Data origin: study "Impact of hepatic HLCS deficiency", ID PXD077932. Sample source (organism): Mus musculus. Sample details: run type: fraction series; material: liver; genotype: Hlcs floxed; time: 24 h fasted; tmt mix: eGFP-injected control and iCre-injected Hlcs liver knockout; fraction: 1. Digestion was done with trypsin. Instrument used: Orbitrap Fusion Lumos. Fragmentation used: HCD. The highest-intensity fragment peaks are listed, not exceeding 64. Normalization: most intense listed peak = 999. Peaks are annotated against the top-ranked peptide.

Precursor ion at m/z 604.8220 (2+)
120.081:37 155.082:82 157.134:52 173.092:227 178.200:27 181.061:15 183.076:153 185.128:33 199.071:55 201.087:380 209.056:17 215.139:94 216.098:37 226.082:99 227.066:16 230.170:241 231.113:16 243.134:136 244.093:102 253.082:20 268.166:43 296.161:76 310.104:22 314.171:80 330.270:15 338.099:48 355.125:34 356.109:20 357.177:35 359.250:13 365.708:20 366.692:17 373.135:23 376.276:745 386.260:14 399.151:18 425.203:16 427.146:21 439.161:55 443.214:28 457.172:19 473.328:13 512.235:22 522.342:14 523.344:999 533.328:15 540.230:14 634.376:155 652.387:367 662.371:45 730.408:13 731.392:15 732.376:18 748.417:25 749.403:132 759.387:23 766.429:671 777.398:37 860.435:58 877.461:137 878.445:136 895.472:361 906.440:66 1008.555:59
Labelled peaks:
120.081,imm F
157.134,int. AL-CO
173.092,a2
183.076,b2-H2O
185.128,int. AL
201.087,b2
215.139,int. LE-CO
216.098,int. EN-CO
226.082,int. EN-H2O
230.170,tag ion
243.134,int. LE
244.093,int. EN
296.161,b3-H2O
314.171,b3
355.125,int. ENE-H2O
357.177,int. LEN
359.250,y1-NH3
373.135,int. ENE
376.276,y1
425.203,b4-H2O
443.214,b4
523.344,y2
540.230,b5-NH3
634.376,y3-H2O
652.387,y3
748.417,y4-H2O
749.403,y4-NH3
766.429,y4
877.461,y5-H2O
878.445,y5-NH3
895.472,y5
1008.555,y6
Proposed peptides:
- EALENEFK(+229.16): 99%
Modifications: a TMT 6/10/11-plex tag on K8
Formula: C51[13C]4H86N11[15N]O18
Calculated monoisotopic mass: 1207.6288 Da
Error: +0.6 ppm
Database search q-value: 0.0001
Organism: Mus musculus
Stretches of unproven order: E1-A2